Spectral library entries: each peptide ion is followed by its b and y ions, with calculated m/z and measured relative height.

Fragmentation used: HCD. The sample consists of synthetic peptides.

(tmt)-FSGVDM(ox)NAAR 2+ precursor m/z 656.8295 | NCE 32
175.119 / 41 y(1)
317.193 / 5 y(3)
377.239 / 32 b(1)
431.236 / 9 y(4)
464.271 / 14 b(2)
521.292 / 9 b(3)
578.271 / 36 y(5)
620.361 / 23 b(4)
735.387 / 100 b(5)
849.388 / 5 y(8)
882.423 / 9 b(6)
936.420 / 18 y(9)
1067.503 / 5 b(8)
1138.540 / 9 b(9)

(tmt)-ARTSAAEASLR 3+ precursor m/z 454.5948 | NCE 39
175.119 / 100 y(1)
229.158 / 26 b(2)(2+)
279.682 / 7 b(3)(2+)
288.203 / 8 y(2)
301.207 / 5 b(1)
323.198 / 9 b(4)(2+)
358.716 / 9 b(5)(2+)
375.235 / 24 y(3)
394.235 / 14 b(6)(2+)
446.272 / 79 y(4)
457.308 / 1 b(2)
458.756 / 89 b(7)(2+)
494.275 / 70 b(8)(2+)
531.289 / 1 y(10)(2+)
537.791 / 88 b(9)(2+)
575.315 / 43 y(5)
594.333 / 16 b(10)(2+)
646.352 / 47 y(6)
716.425 / 1 b(5)
717.389 / 20 y(7)
787.462 / 3 b(6)
804.421 / 16 y(8)
905.469 / 12 y(9)
916.505 / 5 b(7)
987.542 / 3 b(8)
1074.574 / 5 b(9)

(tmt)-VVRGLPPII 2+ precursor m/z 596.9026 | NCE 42
132.102 / 4 y(1)
245.186 / 4 y(2)
321.218 / 25 b(4)(2+)
329.239 / 11 b(1)
342.239 / 15 y(3)
377.760 / 30 b(5)(2+)
426.287 / 100 b(6)(2+)
428.307 / 8 b(2)
439.292 / 58 y(4)
474.813 / 78 b(7)(2+)
531.355 / 13 b(8)(2+)
552.376 / 2 y(5)
584.408 / 6 b(3)
641.430 / 10 b(4)
754.514 / 15 b(5)
765.498 / 2 y(7)
864.567 / 6 y(8)

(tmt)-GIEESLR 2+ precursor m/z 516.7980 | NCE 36
175.119 / 94 y(1)
287.192 / 13 b(1)
288.203 / 11 y(2)
375.235 / 40 y(3)
400.276 / 20 b(2)
504.278 / 32 y(4)
529.318 / 49 b(3)
633.320 / 11 y(5)
658.361 / 67 b(4)
745.393 / 100 b(5)
746.404 / 19 y(6)

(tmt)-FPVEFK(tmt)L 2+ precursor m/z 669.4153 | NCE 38
132.102 / 1 y(1)
377.239 / 100 b(1)
474.291 / 5 b(2)
481.300 / 3 y(6)(2+)
489.360 / 17 y(2)
573.360 / 8 b(3)
603.868 / 9 b(6)(2+)
636.428 / 27 y(3)
702.402 / 12 b(4)
765.471 / 19 y(4)
864.539 / 9 y(5)
961.592 / 81 y(6)

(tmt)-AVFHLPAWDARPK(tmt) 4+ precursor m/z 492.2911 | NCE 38
237.168 / 3 y(2)(2+)
301.207 / 7 b(1)
315.218 / 1 y(3)(2+)
342.705 / 35 b(4)(2+)
350.737 / 72 y(4)(2+)
376.276 / 3 y(1)
390.559 / 4 y(8)(3+)
400.276 / 29 b(2)
408.250 / 3 y(5)(2+)
473.328 / 20 y(2)
501.290 / 11 y(6)(2+)
536.809 / 18 y(7)(2+)
547.344 / 88 b(3)
576.332 / 1 b(8)(2+)
585.335 / 100 y(8)(2+)
641.877 / 5 y(9)(2+)
684.403 / 16 b(4)
700.467 / 2 y(4)
797.487 / 2 b(5)

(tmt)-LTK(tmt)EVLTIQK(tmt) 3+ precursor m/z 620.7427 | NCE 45
343.254 / 36 b(1)
376.276 / 82 y(1)
401.284 / 17 b(3)(2+)
444.302 / 20 b(2)
465.805 / 100 b(4)(2+)
504.334 / 45 y(2)
515.339 / 55 b(5)(2+)
571.881 / 27 b(6)(2+)
617.418 / 26 y(3)
622.405 / 15 b(7)(2+)
718.466 / 31 y(4)
801.560 / 7 b(3)
831.550 / 19 y(5)
930.619 / 34 y(6)
1029.671 / 11 b(5)
1059.661 / 12 y(7)
1142.755 / 8 b(6)

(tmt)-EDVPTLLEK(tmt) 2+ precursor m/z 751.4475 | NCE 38
359.213 / 11 b(1)
376.276 / 23 y(1)
474.240 / 100 b(2)
505.318 / 14 y(2)
573.308 / 28 b(3)
618.402 / 11 y(3)
670.361 / 2 b(4)
731.486 / 5 y(4)
771.409 / 6 b(5)
832.534 / 3 y(5)
884.493 / 6 b(6)
929.587 / 25 y(6)
997.577 / 4 b(7)
1028.655 / 6 y(7)
1126.619 / 3 b(8)
1143.682 / 3 y(8)

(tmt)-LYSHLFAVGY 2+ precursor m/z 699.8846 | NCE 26
182.081 / 1 y(1)
239.103 / 3 y(2)
338.171 / 3 y(3)
409.208 / 1 y(4)
422.250 / 24 b(5)(2+)
495.784 / 40 b(6)(2+)
531.303 / 100 b(7)(2+)
556.277 / 2 y(5)
580.837 / 25 b(8)(2+)
593.350 / 2 b(3)
609.348 / 14 b(9)(2+)
730.409 / 11 b(4)
843.493 / 8 b(5)
990.561 / 4 b(6)
1061.598 / 3 b(7)

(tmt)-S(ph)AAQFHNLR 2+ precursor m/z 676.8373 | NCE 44
175.119 / 100 y(1)
288.203 / 24 y(2)
397.169 / 21 b(1)
402.246 / 20 y(3)
476.218 / 6 b(6)(2+)
539.305 / 24 y(4)
667.301 / 19 b(4)
686.373 / 24 y(5)
885.469 / 15 y(7)
956.506 / 12 y(8)

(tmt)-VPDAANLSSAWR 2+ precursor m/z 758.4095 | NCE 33
175.119 / 15 y(1)
329.239 / 89 b(1)
361.198 / 1 y(2)
541.318 / 23 b(3)
594.294 / 3 y(11)(2+)
606.299 / 4 y(5)
612.355 / 3 b(4)
683.393 / 3 b(5)
719.383 / 3 y(6)
797.435 / 7 b(6)
833.426 / 4 y(7)
904.464 / 4 y(8)
910.520 / 3 b(7)
975.501 / 34 y(9)
997.552 / 3 b(8)
1084.584 / 2 b(9)
1090.528 / 3 y(10)
1155.621 / 6 b(10)
1187.580 / 100 y(11)
1341.700 / 3 b(11)